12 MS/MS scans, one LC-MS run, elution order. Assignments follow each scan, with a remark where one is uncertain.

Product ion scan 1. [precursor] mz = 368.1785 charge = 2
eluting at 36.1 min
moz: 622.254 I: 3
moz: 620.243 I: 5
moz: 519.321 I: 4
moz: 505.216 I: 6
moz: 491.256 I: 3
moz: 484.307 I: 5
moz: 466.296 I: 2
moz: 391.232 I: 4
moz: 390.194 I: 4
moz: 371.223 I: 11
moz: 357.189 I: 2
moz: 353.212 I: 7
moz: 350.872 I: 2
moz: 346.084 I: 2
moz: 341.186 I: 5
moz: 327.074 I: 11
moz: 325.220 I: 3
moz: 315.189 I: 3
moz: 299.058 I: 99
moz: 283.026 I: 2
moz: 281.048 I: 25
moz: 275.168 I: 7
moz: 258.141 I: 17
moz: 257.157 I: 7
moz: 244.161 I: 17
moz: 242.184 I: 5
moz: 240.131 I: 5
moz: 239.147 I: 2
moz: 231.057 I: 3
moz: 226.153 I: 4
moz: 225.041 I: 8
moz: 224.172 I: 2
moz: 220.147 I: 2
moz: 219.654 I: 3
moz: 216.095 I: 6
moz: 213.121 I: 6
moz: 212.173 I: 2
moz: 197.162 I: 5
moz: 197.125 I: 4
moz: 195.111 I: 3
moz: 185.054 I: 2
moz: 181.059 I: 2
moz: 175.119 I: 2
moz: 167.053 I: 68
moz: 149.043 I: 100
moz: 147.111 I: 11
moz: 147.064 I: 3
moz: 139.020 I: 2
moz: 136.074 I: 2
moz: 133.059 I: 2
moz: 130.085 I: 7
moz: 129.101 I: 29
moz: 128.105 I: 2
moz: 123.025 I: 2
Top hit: unassigned

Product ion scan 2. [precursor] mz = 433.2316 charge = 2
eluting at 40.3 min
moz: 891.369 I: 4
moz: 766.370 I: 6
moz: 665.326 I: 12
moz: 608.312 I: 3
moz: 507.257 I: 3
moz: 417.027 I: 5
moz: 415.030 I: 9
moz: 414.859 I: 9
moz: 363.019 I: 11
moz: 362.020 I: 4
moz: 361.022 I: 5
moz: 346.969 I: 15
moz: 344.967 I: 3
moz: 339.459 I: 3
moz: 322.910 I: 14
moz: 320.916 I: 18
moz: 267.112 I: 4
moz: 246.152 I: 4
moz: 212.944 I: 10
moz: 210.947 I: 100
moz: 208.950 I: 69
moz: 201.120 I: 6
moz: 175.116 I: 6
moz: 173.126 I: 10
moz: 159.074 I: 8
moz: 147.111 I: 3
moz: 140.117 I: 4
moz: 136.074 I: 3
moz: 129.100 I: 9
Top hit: VTGTGAFGR, 90%
Mass error: +3.8 ppm; Explained intensity: 13%
Ions assigned:
moz: 891.369 I: 4 annotation: ?
moz: 766.370 I: 6 annotation: y8
moz: 665.326 I: 12 annotation: y7
moz: 608.312 I: 3 annotation: y6
moz: 507.257 I: 3 annotation: y5
moz: 417.027 I: 5 annotation: ?
moz: 415.030 I: 9 annotation: ?
moz: 414.859 I: 9 annotation: ?
moz: 363.019 I: 11 annotation: ?
moz: 362.020 I: 4 annotation: ?
moz: 361.022 I: 5 annotation: ?
moz: 346.969 I: 15 annotation: ?
moz: 344.967 I: 3 annotation: ?
moz: 339.459 I: 3 annotation: ?
moz: 322.910 I: 14 annotation: ?
moz: 320.916 I: 18 annotation: ?
moz: 267.112 I: 4 annotation: ?
moz: 246.152 I: 4 annotation: ?
moz: 212.944 I: 10 annotation: ?
moz: 210.947 I: 100 annotation: ?
moz: 208.950 I: 69 annotation: ?
moz: 201.120 I: 6 annotation: b2
moz: 175.116 I: 6 annotation: y1
moz: 173.126 I: 10 annotation: a2
moz: 159.074 I: 8 annotation: ?
moz: 147.111 I: 3 annotation: ?
moz: 140.117 I: 4 annotation: ?
moz: 136.074 I: 3 annotation: ?
moz: 129.100 I: 9 annotation: ?

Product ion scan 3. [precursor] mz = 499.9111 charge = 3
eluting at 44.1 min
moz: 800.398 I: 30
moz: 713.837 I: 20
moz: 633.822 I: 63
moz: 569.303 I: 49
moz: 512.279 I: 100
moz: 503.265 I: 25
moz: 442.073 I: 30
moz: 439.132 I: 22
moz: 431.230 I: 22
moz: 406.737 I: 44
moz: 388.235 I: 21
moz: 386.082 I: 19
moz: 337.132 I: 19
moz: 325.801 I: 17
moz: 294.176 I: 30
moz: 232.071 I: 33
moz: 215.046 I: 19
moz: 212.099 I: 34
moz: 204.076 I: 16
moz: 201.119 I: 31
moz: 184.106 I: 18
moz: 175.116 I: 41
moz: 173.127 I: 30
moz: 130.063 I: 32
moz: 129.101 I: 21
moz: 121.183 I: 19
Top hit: AC[+57.0215]ENPNPVIDGRR, 99%
Mass error: -2.6 ppm; Explained intensity: 58%
Ions assigned:
moz: 800.398 I: 30 annotation: ?
moz: 713.837 I: 20 annotation: y12^2+
moz: 633.822 I: 63 annotation: y11^2+
moz: 569.303 I: 49 annotation: y10^2+
moz: 512.279 I: 100 annotation: y9^2+
moz: 503.265 I: 25 annotation: y4
moz: 442.073 I: 30 annotation: ?
moz: 439.132 I: 22 annotation: ?
moz: 431.230 I: 22 annotation: ?
moz: 406.737 I: 44 annotation: y7^2+
moz: 388.235 I: 21 annotation: y3
moz: 386.082 I: 19 annotation: ?
moz: 337.132 I: 19 annotation: ?
moz: 325.801 I: 17 annotation: ?
moz: 294.176 I: 30 annotation: ?
moz: 232.071 I: 33 annotation: b2
moz: 215.046 I: 19 annotation: ?
moz: 212.099 I: 34 annotation: NP internal
moz: 204.076 I: 16 annotation: a2
moz: 201.119 I: 31 annotation: ?
moz: 184.106 I: 18 annotation: NP-CO internal
moz: 175.116 I: 41 annotation: y1
moz: 173.127 I: 30 annotation: ?
moz: 130.063 I: 32 annotation: ?
moz: 129.101 I: 21 annotation: ?
moz: 121.183 I: 19 annotation: ?

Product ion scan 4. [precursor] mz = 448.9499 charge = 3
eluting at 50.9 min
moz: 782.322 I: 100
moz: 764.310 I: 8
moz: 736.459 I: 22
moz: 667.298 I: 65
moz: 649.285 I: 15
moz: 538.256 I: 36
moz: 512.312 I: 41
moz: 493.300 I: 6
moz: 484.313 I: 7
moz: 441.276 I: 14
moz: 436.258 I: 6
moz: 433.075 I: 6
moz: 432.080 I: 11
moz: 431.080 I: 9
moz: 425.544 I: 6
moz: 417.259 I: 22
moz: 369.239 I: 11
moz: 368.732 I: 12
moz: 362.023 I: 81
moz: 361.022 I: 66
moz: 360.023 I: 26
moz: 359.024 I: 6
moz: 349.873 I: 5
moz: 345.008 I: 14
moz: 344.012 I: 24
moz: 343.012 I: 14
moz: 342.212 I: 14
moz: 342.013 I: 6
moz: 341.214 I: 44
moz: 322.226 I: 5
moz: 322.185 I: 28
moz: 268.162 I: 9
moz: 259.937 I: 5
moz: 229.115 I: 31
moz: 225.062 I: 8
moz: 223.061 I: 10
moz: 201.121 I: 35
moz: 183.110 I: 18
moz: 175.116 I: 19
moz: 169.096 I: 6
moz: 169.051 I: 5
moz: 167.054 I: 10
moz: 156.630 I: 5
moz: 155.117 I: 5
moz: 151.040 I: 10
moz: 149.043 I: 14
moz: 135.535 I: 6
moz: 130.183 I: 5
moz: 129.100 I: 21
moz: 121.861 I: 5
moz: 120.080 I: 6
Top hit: KAAAVAPPAVKPPK, 90%
Mass error: -0.8 ppm; Explained intensity: 22%
Ions assigned:
moz: 782.322 I: 100 annotation: ?
moz: 764.310 I: 8 annotation: ?
moz: 736.459 I: 22 annotation: y7
moz: 667.298 I: 65 annotation: ?
moz: 649.285 I: 15 annotation: ?
moz: 538.256 I: 36 annotation: ?
moz: 512.312 I: 41 annotation: b6
moz: 493.300 I: 6 annotation: ?
moz: 484.313 I: 7 annotation: a6
moz: 441.276 I: 14 annotation: b5
moz: 436.258 I: 6 annotation: ?
moz: 433.075 I: 6 annotation: ?
moz: 432.080 I: 11 annotation: ?
moz: 431.080 I: 9 annotation: ?
moz: 425.544 I: 6 annotation: ?
moz: 417.259 I: 22 annotation: y8^2+
moz: 369.239 I: 11 annotation: ?
moz: 368.732 I: 12 annotation: y7^2+
moz: 362.023 I: 81 annotation: ?
moz: 361.022 I: 66 annotation: ?
moz: 360.023 I: 26 annotation: ?
moz: 359.024 I: 6 annotation: ?
moz: 349.873 I: 5 annotation: ?
moz: 345.008 I: 14 annotation: ?
moz: 344.012 I: 24 annotation: ?
moz: 343.012 I: 14 annotation: ?
moz: 342.212 I: 14 annotation: b4
moz: 342.013 I: 6 annotation: ?
moz: 341.214 I: 44 annotation: y3
moz: 322.226 I: 5 annotation: ?
moz: 322.185 I: 28 annotation: ?
moz: 268.162 I: 9 annotation: ?
moz: 259.937 I: 5 annotation: ?
moz: 229.115 I: 31 annotation: ?
moz: 225.062 I: 8 annotation: ?
moz: 223.061 I: 10 annotation: ?
moz: 201.121 I: 35 annotation: ?
moz: 183.110 I: 18 annotation: b2-NH3
moz: 175.116 I: 19 annotation: ?
moz: 169.096 I: 6 annotation: ?
moz: 169.051 I: 5 annotation: ?
moz: 167.054 I: 10 annotation: ?
moz: 156.630 I: 5 annotation: ?
moz: 155.117 I: 5 annotation: ?
moz: 151.040 I: 10 annotation: ?
moz: 149.043 I: 14 annotation: ?
moz: 135.535 I: 6 annotation: ?
moz: 130.183 I: 5 annotation: ?
moz: 129.100 I: 21 annotation: y1-H2O
moz: 121.861 I: 5 annotation: ?
moz: 120.080 I: 6 annotation: ?

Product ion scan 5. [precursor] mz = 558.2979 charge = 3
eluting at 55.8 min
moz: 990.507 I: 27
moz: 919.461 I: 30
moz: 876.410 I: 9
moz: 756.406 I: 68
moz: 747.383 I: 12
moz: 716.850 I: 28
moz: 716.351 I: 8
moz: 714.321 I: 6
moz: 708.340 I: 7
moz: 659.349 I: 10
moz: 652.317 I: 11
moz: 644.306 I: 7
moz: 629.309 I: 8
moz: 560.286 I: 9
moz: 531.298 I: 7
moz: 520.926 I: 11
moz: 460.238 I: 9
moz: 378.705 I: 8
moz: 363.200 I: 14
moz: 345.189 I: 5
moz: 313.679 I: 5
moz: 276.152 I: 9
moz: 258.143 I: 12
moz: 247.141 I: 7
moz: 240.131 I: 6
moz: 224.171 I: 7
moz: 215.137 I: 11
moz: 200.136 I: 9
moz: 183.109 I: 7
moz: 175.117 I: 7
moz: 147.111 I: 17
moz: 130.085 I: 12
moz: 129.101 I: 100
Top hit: unassigned

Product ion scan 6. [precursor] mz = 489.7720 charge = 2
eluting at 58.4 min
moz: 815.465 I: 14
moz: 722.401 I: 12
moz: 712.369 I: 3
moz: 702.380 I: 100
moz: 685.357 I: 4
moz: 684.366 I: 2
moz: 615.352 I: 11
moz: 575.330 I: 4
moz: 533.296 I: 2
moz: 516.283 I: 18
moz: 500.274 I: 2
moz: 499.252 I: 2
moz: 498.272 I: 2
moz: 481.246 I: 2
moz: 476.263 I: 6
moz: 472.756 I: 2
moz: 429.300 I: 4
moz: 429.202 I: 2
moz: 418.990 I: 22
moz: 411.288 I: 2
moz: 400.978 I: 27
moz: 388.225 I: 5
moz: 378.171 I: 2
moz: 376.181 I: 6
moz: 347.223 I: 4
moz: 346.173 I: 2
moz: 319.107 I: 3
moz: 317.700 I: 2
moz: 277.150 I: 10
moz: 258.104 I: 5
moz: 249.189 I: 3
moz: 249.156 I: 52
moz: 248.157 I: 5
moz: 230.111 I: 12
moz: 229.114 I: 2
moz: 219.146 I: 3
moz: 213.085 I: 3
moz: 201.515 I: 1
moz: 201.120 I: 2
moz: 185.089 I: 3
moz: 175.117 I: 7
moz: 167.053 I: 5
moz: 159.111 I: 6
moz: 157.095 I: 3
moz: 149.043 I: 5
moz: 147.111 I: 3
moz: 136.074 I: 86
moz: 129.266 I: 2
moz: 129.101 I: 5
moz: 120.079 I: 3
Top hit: YLSVQNVR, 95%
Mass error: +0.0 ppm; Explained intensity: 65%
Ions assigned:
moz: 815.465 I: 14 annotation: y7
moz: 722.401 I: 12 annotation: ?
moz: 712.369 I: 3 annotation: ?
moz: 702.380 I: 100 annotation: y6
moz: 685.357 I: 4 annotation: y6-NH3
moz: 684.366 I: 2 annotation: y6-H2O
moz: 615.352 I: 11 annotation: y5
moz: 575.330 I: 4 annotation: ?
moz: 533.296 I: 2 annotation: ?
moz: 516.283 I: 18 annotation: y4
moz: 500.274 I: 2 annotation: ?
moz: 499.252 I: 2 annotation: y4-NH3
moz: 498.272 I: 2 annotation: y4-H2O
moz: 481.246 I: 2 annotation: ?
moz: 476.263 I: 6 annotation: ?
moz: 472.756 I: 2 annotation: ?
moz: 429.300 I: 4 annotation: ?
moz: 429.202 I: 2 annotation: SVQN internal
moz: 418.990 I: 22 annotation: ?
moz: 411.288 I: 2 annotation: ?
moz: 400.978 I: 27 annotation: ?
moz: 388.225 I: 5 annotation: y3
moz: 378.171 I: 2 annotation: ?
moz: 376.181 I: 6 annotation: ?
moz: 347.223 I: 4 annotation: ?
moz: 346.173 I: 2 annotation: b3-H2O
moz: 319.107 I: 3 annotation: ?
moz: 317.700 I: 2 annotation: ?
moz: 277.150 I: 10 annotation: b2
moz: 258.104 I: 5 annotation: ?
moz: 249.189 I: 3 annotation: ?
moz: 249.156 I: 52 annotation: a2
moz: 248.157 I: 5 annotation: ?
moz: 230.111 I: 12 annotation: ?
moz: 229.114 I: 2 annotation: ?
moz: 219.146 I: 3 annotation: ?
moz: 213.085 I: 3 annotation: ?
moz: 201.515 I: 1 annotation: ?
moz: 201.120 I: 2 annotation: LS internal
moz: 185.089 I: 3 annotation: ?
moz: 175.117 I: 7 annotation: y1
moz: 167.053 I: 5 annotation: ?
moz: 159.111 I: 6 annotation: ?
moz: 157.095 I: 3 annotation: ?
moz: 149.043 I: 5 annotation: ?
moz: 147.111 I: 3 annotation: ?
moz: 136.074 I: 86 annotation: imm Y
moz: 129.266 I: 2 annotation: ?
moz: 129.101 I: 5 annotation: ?
moz: 120.079 I: 3 annotation: ?

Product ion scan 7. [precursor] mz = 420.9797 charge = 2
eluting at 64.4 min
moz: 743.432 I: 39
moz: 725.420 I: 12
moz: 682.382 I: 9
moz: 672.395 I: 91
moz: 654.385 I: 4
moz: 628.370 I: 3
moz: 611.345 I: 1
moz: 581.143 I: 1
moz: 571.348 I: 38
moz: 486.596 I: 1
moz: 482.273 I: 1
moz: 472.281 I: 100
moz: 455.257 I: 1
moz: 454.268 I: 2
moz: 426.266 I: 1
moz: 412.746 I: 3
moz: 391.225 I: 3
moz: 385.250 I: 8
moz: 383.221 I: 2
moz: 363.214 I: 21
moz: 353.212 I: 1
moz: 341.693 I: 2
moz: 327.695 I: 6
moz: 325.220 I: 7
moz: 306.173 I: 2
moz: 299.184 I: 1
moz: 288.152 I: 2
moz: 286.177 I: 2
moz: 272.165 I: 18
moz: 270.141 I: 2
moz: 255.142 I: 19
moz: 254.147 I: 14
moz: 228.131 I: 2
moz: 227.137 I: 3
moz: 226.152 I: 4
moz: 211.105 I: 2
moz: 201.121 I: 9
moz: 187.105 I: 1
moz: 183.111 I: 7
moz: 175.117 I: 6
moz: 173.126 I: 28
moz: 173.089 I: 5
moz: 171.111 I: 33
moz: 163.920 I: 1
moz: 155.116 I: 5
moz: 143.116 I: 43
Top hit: no peptide assigned

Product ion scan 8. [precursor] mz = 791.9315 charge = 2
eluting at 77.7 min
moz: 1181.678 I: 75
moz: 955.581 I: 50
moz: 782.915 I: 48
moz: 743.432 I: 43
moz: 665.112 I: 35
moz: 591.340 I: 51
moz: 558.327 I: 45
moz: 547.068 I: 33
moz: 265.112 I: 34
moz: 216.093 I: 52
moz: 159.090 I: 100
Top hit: QSWPELVGKPAATAK, 90%
Mass error: -1.9 ppm; Explained intensity: 74%
Ions assigned:
moz: 1181.678 I: 75 annotation: y12
moz: 955.581 I: 50 annotation: y10
moz: 782.915 I: 48 annotation: parent-H2O^2+
moz: 743.432 I: 43 annotation: y8
moz: 665.112 I: 35 annotation: ?
moz: 591.340 I: 51 annotation: y12^2+
moz: 558.327 I: 45 annotation: ?
moz: 547.068 I: 33 annotation: ?
moz: 265.112 I: 34 annotation: ?
moz: 216.093 I: 52 annotation: b2
moz: 159.090 I: 100 annotation: imm W

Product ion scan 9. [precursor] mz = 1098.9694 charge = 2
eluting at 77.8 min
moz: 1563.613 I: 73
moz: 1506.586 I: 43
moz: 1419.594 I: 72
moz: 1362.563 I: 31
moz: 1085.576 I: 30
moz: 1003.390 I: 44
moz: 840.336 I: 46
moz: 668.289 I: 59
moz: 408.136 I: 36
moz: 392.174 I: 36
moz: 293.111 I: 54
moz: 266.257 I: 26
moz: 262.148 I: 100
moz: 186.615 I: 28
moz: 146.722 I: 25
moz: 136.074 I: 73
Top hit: LDYELGSGSGSQYGDAYGDSR, 90%
Mass error: -0.0 ppm; Explained intensity: 73%
Ions assigned:
moz: 1563.613 I: 73 annotation: y16
moz: 1506.586 I: 43 annotation: y15
moz: 1419.594 I: 72 annotation: ?
moz: 1362.563 I: 31 annotation: ?
moz: 1085.576 I: 30 annotation: ?
moz: 1003.390 I: 44 annotation: y9
moz: 840.336 I: 46 annotation: y8
moz: 668.289 I: 59 annotation: y6
moz: 408.136 I: 36 annotation: DYE internal
moz: 392.174 I: 36 annotation: b3
moz: 293.111 I: 54 annotation: YE internal
moz: 266.257 I: 26 annotation: ?
moz: 262.148 I: 100 annotation: y2
moz: 186.615 I: 28 annotation: ?
moz: 146.722 I: 25 annotation: ?
moz: 136.074 I: 73 annotation: imm Y

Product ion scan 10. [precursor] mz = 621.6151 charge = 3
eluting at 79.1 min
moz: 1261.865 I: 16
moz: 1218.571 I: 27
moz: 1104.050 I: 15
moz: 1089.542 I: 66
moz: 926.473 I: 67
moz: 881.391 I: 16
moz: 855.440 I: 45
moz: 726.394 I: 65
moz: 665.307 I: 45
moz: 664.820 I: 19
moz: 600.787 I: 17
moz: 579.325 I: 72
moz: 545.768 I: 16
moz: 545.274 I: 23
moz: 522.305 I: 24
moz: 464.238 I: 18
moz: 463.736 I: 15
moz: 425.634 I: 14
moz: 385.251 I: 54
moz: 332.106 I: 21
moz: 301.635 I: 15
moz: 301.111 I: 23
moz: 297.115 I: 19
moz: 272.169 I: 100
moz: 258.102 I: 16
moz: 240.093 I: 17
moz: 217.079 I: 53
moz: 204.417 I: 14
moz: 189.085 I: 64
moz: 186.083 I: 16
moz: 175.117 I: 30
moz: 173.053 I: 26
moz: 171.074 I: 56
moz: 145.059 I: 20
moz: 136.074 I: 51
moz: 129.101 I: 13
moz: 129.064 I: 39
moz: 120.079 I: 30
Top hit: TDDGQQEYAEFGHLPR, 99%
Mass error: +0.2 ppm; Explained intensity: 79%
Ions assigned:
moz: 1261.865 I: 16 annotation: ?
moz: 1218.571 I: 27 annotation: y10
moz: 1104.050 I: 15 annotation: ?
moz: 1089.542 I: 66 annotation: y9
moz: 926.473 I: 67 annotation: y8
moz: 881.391 I: 16 annotation: y15^2+
moz: 855.440 I: 45 annotation: y7
moz: 726.394 I: 65 annotation: y6
moz: 665.307 I: 45 annotation: y11-NH3^2+
moz: 664.820 I: 19 annotation: y11-H2O^2+
moz: 600.787 I: 17 annotation: y10-H2O^2+
moz: 579.325 I: 72 annotation: y5
moz: 545.768 I: 16 annotation: ?
moz: 545.274 I: 23 annotation: y9^2+
moz: 522.305 I: 24 annotation: y4
moz: 464.238 I: 18 annotation: ?
moz: 463.736 I: 15 annotation: y8^2+
moz: 425.634 I: 14 annotation: ?
moz: 385.251 I: 54 annotation: y3
moz: 332.106 I: 21 annotation: b3
moz: 301.635 I: 15 annotation: ?
moz: 301.111 I: 23 annotation: DGQ internal
moz: 297.115 I: 19 annotation: ?
moz: 272.169 I: 100 annotation: y2
moz: 258.102 I: 16 annotation: ?
moz: 240.093 I: 17 annotation: ?
moz: 217.079 I: 53 annotation: b2
moz: 204.417 I: 14 annotation: ?
moz: 189.085 I: 64 annotation: a2
moz: 186.083 I: 16 annotation: GQ internal
moz: 175.117 I: 30 annotation: y1
moz: 173.053 I: 26 annotation: DG internal
moz: 171.074 I: 56 annotation: ?
moz: 145.059 I: 20 annotation: DG-CO internal
moz: 136.074 I: 51 annotation: imm Y
moz: 129.101 I: 13 annotation: ?
moz: 129.064 I: 39 annotation: ?
moz: 120.079 I: 30 annotation: imm F

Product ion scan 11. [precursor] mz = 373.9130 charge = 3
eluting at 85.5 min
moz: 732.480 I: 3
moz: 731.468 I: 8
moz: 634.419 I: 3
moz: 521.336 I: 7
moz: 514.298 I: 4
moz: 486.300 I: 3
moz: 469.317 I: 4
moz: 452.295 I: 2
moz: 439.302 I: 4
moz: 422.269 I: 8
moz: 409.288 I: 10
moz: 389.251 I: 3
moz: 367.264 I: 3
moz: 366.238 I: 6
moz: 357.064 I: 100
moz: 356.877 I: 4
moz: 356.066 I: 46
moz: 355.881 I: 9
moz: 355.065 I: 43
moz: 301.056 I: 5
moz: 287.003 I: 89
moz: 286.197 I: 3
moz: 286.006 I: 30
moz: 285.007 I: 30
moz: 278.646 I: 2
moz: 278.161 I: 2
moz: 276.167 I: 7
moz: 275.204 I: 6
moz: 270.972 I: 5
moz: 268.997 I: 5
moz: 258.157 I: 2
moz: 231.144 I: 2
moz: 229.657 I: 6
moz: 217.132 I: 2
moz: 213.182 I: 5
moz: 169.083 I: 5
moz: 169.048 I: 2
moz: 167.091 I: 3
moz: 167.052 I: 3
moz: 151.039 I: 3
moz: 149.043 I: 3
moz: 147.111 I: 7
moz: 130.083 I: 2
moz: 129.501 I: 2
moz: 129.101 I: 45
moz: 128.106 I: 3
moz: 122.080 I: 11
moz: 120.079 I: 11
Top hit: IKFPLVFKK, 90%
Mass error: -3.9 ppm; Explained intensity: 19%
Ions assigned:
moz: 732.480 I: 3 annotation: ?
moz: 731.468 I: 8 annotation: y6
moz: 634.419 I: 3 annotation: y5
moz: 521.336 I: 7 annotation: y4
moz: 514.298 I: 4 annotation: ?
moz: 486.300 I: 3 annotation: b4
moz: 469.317 I: 4 annotation: ?
moz: 452.295 I: 2 annotation: ?
moz: 439.302 I: 4 annotation: ?
moz: 422.269 I: 8 annotation: y3
moz: 409.288 I: 10 annotation: ?
moz: 389.251 I: 3 annotation: b3
moz: 367.264 I: 3 annotation: ?
moz: 366.238 I: 6 annotation: y6^2+
moz: 357.064 I: 100 annotation: ?
moz: 356.877 I: 4 annotation: ?
moz: 356.066 I: 46 annotation: ?
moz: 355.881 I: 9 annotation: ?
moz: 355.065 I: 43 annotation: ?
moz: 301.056 I: 5 annotation: ?
moz: 287.003 I: 89 annotation: ?
moz: 286.197 I: 3 annotation: ?
moz: 286.006 I: 30 annotation: ?
moz: 285.007 I: 30 annotation: ?
moz: 278.646 I: 2 annotation: ?
moz: 278.161 I: 2 annotation: ?
moz: 276.167 I: 7 annotation: ?
moz: 275.204 I: 6 annotation: y2
moz: 270.972 I: 5 annotation: ?
moz: 268.997 I: 5 annotation: ?
moz: 258.157 I: 2 annotation: ?
moz: 231.144 I: 2 annotation: ?
moz: 229.657 I: 6 annotation: ?
moz: 217.132 I: 2 annotation: ?
moz: 213.182 I: 5 annotation: ?
moz: 169.083 I: 5 annotation: ?
moz: 169.048 I: 2 annotation: ?
moz: 167.091 I: 3 annotation: ?
moz: 167.052 I: 3 annotation: ?
moz: 151.039 I: 3 annotation: ?
moz: 149.043 I: 3 annotation: ?
moz: 147.111 I: 7 annotation: y1
moz: 130.083 I: 2 annotation: y1-NH3
moz: 129.501 I: 2 annotation: ?
moz: 129.101 I: 45 annotation: y1-H2O
moz: 128.106 I: 3 annotation: ?
moz: 122.080 I: 11 annotation: ?
moz: 120.079 I: 11 annotation: imm F

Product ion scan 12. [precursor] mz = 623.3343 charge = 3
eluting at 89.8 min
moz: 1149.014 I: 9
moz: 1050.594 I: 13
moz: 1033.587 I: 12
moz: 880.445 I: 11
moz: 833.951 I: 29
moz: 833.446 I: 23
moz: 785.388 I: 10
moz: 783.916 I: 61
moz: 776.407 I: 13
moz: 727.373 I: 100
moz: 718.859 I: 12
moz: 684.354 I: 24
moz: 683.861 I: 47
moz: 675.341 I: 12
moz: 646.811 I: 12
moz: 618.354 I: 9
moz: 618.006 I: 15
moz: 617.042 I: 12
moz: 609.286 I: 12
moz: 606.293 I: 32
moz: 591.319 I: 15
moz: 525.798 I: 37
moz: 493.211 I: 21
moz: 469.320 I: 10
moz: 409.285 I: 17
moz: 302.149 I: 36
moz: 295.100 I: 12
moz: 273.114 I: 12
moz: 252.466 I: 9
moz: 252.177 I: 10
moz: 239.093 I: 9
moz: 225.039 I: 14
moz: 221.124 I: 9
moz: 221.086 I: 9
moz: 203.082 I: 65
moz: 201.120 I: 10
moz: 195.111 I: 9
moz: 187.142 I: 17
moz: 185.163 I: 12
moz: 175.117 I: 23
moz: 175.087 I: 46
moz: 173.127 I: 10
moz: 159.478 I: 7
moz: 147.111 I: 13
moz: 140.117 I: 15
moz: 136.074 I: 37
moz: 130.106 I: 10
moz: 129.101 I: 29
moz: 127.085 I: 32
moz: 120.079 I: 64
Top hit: AMVLSGQMPVESLPRPR, 90%
Mass error: +0.1 ppm; Explained intensity: 51%
Ions assigned:
moz: 1149.014 I: 9 annotation: ?
moz: 1050.594 I: 13 annotation: y9
moz: 1033.587 I: 12 annotation: ?
moz: 880.445 I: 11 annotation: ?
moz: 833.951 I: 29 annotation: y15^2+ 13C
moz: 833.446 I: 23 annotation: y15^2+
moz: 785.388 I: 10 annotation: ?
moz: 783.916 I: 61 annotation: y14^2+
moz: 776.407 I: 13 annotation: ?
moz: 727.373 I: 100 annotation: y13^2+
moz: 718.859 I: 12 annotation: y13-NH3^2+
moz: 684.354 I: 24 annotation: ?
moz: 683.861 I: 47 annotation: y12^2+
moz: 675.341 I: 12 annotation: y12-NH3^2+
moz: 646.811 I: 12 annotation: ?
moz: 618.354 I: 9 annotation: ?
moz: 618.006 I: 15 annotation: ?
moz: 617.042 I: 12 annotation: ?
moz: 609.286 I: 12 annotation: ?
moz: 606.293 I: 32 annotation: ?
moz: 591.319 I: 15 annotation: y10^2+
moz: 525.798 I: 37 annotation: y9^2+
moz: 493.211 I: 21 annotation: ?
moz: 469.320 I: 10 annotation: ?
moz: 409.285 I: 17 annotation: ?
moz: 302.149 I: 36 annotation: b3
moz: 295.100 I: 12 annotation: ?
moz: 273.114 I: 12 annotation: SGQ internal
moz: 252.466 I: 9 annotation: ?
moz: 252.177 I: 10 annotation: ?
moz: 239.093 I: 9 annotation: ?
moz: 225.039 I: 14 annotation: ?
moz: 221.124 I: 9 annotation: ?
moz: 221.086 I: 9 annotation: ?
moz: 203.082 I: 65 annotation: b2
moz: 201.120 I: 10 annotation: LS internal
moz: 195.111 I: 9 annotation: ?
moz: 187.142 I: 17 annotation: ?
moz: 185.163 I: 12 annotation: ?
moz: 175.117 I: 23 annotation: y1
moz: 175.087 I: 46 annotation: a2
moz: 173.127 I: 10 annotation: LS-CO internal
moz: 159.478 I: 7 annotation: ?
moz: 147.111 I: 13 annotation: ?
moz: 140.117 I: 15 annotation: ?
moz: 136.074 I: 37 annotation: ?
moz: 130.106 I: 10 annotation: ?
moz: 129.101 I: 29 annotation: ?
moz: 127.085 I: 32 annotation: ?
moz: 120.079 I: 64 annotation: ?

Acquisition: Recorded for this sample: organism: Nicotiana benthamiana. The proteins underwent trypsin digestion. Acquisition details: instrument Orbitrap Exploris 480, fragmentation HCD.